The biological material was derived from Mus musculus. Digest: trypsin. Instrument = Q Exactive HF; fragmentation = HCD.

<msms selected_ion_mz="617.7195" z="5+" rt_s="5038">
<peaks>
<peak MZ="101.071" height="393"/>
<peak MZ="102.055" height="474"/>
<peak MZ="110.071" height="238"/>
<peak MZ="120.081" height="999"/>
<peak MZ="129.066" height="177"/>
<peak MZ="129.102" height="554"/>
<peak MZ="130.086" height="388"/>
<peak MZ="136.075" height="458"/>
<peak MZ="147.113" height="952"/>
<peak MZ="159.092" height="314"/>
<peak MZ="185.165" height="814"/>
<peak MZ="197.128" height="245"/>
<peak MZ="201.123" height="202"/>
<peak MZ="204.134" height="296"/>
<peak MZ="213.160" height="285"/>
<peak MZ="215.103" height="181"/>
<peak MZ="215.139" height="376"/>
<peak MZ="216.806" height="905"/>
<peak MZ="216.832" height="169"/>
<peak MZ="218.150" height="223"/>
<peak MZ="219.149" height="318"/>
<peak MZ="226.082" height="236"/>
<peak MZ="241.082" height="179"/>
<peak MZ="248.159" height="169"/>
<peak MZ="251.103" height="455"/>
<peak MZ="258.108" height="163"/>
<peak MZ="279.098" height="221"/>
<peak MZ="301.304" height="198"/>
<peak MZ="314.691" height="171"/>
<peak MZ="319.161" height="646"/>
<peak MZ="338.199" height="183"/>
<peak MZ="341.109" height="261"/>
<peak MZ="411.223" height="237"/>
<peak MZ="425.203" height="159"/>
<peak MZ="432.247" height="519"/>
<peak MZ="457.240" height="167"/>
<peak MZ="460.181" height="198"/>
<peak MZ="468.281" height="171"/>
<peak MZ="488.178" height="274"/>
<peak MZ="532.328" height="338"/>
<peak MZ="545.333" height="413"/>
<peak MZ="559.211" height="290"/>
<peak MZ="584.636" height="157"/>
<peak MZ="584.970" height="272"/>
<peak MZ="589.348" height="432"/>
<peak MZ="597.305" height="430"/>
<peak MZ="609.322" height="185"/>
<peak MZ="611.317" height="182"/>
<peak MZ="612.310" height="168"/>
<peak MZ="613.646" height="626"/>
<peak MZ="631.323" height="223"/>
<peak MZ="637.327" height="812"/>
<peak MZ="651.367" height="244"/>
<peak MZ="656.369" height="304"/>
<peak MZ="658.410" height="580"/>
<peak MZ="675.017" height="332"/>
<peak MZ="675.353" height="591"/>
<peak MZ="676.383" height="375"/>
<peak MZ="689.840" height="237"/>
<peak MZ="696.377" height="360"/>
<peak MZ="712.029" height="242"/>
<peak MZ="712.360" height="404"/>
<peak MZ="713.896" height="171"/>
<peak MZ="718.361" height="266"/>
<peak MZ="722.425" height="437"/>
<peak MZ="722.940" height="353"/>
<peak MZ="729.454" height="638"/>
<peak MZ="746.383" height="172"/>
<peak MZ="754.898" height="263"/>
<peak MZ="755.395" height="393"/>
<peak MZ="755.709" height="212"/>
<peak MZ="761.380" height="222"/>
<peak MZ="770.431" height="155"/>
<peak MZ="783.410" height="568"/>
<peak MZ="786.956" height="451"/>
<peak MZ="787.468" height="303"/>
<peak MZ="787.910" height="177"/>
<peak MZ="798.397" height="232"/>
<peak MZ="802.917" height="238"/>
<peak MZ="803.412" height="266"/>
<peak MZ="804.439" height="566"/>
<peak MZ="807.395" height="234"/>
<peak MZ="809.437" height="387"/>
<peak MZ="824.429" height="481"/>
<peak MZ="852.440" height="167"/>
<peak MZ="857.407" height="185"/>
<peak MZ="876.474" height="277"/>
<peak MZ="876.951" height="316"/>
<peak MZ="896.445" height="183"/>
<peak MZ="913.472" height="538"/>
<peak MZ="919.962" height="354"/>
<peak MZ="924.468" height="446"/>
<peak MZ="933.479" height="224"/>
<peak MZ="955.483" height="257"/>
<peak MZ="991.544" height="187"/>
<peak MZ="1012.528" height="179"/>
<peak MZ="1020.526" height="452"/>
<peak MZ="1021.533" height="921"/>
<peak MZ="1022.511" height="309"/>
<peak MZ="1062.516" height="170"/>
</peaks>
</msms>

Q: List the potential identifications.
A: YRLVGSQEELASWGHEYVRHLAGEVAK (0.99)

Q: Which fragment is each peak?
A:
147.113  y1
218.150  y2
754.898  y13^2+
783.410  y14^2+
584.636  y15^3+
919.962  y16^2+
613.646  y16^3+
955.483  y17^2+
637.327  y17^3+
675.017  y18^3+
532.328  b4
589.348  b5
676.383  b6
804.439  b7
933.479  b8
1062.516  b9
857.407  b15^2+
129.102  y1-H2O
130.086  y1-NH3
201.123  y2-NH3
746.383  y13-NH3^2+
258.108  int. AGE
101.071  Q immonium
102.055  E immonium
110.071  H immonium
136.075  Y immonium
159.092  W immonium
584.970  y15^3+ iso1
675.353  y18^3+ iso1
755.395  y13^2+ iso1
Further peaks fit a co-eluting peptide: ENDFALIIDGK/2 at m/z 617.82, with y2 204.134, y3 319.161, y4 432.247, y6 658.410, y7 729.454, y9 991.544